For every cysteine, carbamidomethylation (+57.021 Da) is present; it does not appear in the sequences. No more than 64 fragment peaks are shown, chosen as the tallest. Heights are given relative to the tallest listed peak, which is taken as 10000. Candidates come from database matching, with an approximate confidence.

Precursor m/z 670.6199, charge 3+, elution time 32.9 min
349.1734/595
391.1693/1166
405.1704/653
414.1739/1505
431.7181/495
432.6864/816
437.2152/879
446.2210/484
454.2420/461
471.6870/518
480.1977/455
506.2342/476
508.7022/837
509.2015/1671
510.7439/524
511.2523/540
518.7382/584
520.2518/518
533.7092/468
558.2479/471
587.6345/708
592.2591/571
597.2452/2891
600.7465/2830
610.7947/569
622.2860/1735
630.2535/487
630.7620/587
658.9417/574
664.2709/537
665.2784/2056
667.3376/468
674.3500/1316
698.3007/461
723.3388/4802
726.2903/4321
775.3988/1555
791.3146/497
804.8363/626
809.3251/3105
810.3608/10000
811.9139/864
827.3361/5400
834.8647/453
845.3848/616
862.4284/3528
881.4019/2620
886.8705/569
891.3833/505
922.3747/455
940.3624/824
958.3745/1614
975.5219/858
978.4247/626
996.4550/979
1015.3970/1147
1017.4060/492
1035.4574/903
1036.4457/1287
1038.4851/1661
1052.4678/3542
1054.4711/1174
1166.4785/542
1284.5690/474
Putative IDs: {"HLDACETMGNASTICSDK": "99%"}
Elemental formula: C78H128N24O32S3 | Error: +4.5 ppm | Intensity explained: 63%
Fragment ions:
349.1734/595 "y3"
391.1693/1166 "unassigned"
405.1704/653 "b7-18^2"
414.1739/1505 "b7^2"
431.7181/495 "unassigned"
432.6864/816 "y8-17^2"
437.2152/879 "b4"
446.2210/484 "unassigned"
454.2420/461 "unassigned"
471.6870/518 "unassigned"
480.1977/455 "unassigned"
506.2342/476 "unassigned"
508.7022/837 "unassigned"
509.2015/1671 "y4"
510.7439/524 "unassigned"
511.2523/540 "unassigned"
518.7382/584 "unassigned"
520.2518/518 "unassigned"
533.7092/468 "unassigned"
558.2479/471 "unassigned"
587.6345/708 "unassigned"
592.2591/571 "y11^2"
597.2452/2891 "b5"
600.7465/2830 "b11^2"
610.7947/569 "unassigned"
622.2860/1735 "y5"
630.2535/487 "unassigned"
630.7620/587 "unassigned"
658.9417/574 "unassigned"
664.2709/537 "unassigned"
665.2784/2056 "unassigned"
667.3376/468 "unassigned"
674.3500/1316 "unassigned"
698.3007/461 "y13-18^2"
723.3388/4802 "y6"
726.2903/4321 "b6"
775.3988/1555 "unassigned"
791.3146/497 "unassigned"
804.8363/626 "unassigned"
809.3251/3105 "b7-18"
810.3608/10000 "y7"
811.9139/864 "unassigned"
827.3361/5400 "b7"
834.8647/453 "unassigned"
845.3848/616 "unassigned"
862.4284/3528 "unassigned"
881.4019/2620 "y8"
886.8705/569 "unassigned"
891.3833/505 "unassigned"
922.3747/455 "unassigned"
940.3624/824 "b8-18"
958.3745/1614 "b8"
975.5219/858 "unassigned"
978.4247/626 "y9-17"
996.4550/979 "unassigned"
1015.3970/1147 "b9"
1017.4060/492 "unassigned"
1035.4574/903 "y10-17"
1036.4457/1287 "unassigned"
1038.4851/1661 "unassigned"
1052.4678/3542 "y10"
1054.4711/1174 "unassigned"
1166.4785/542 "y11-17"
1284.5690/474 "y12"

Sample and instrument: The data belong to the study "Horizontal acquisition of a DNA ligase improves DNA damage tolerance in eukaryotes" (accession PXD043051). Material from Adineta vaga was analysed. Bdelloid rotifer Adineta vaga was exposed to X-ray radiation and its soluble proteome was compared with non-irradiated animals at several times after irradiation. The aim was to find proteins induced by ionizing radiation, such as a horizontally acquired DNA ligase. Sample conditions: material: whole animal soluble protein extract. Cleavage enzyme: trypsin. Instrument | timsTOF Pro.